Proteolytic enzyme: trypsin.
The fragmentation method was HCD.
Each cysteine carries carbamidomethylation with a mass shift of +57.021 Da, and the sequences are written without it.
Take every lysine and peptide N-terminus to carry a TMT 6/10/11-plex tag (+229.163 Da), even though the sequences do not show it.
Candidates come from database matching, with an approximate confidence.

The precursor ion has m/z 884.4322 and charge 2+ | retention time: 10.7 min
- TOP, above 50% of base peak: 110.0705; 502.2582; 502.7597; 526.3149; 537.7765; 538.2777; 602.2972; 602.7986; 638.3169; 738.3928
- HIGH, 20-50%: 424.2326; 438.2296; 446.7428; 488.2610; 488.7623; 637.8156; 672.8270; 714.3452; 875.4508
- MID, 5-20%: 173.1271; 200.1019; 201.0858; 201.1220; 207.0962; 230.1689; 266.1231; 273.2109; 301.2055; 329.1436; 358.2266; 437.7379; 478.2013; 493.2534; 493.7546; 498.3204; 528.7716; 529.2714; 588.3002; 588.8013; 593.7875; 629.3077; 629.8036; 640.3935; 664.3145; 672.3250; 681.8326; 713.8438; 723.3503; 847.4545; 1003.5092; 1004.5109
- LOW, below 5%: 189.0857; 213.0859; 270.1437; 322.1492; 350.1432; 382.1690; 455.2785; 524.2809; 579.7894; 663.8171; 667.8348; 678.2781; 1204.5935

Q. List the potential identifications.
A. AGPAPDHQAEASTVTS (confidence 0.99)

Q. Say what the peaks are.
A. 110.07: imm H; 173.13: int. TV-CO; 189.09: y2-H2O; 200.10: int. QA; 201.09: int. AE; 201.12: int. TV; 207.10: y2; 213.09: int. PD; 230.17: whole tag; 266.12: int. HQ; 273.21: a1; 301.21: b1; 329.14: int. QAE; 350.14: int. PDH; 358.23: b2; 455.28: b3; 478.20: int. PDHQ; 493.25: b8-H2O++; 498.32: a4; 502.26: b8++; 502.76: b8++ isotope; 526.31: b4; 528.77: b9-H2O++; 529.27: b9-H2O++ isotope; 537.78: b9++; 538.28: b9++ isotope; 593.79: b10-NH3++; 602.30: b10++; 629.31: b11-NH3++; 629.80: b11-NH3++ isotope; 637.82: b11++; 672.33: b12-H2O++; 678.28: int. PDHQAE; 738.39: b6; 847.45: a7; 875.45: b7; 1003.51: b8; 1004.51: b8 isotope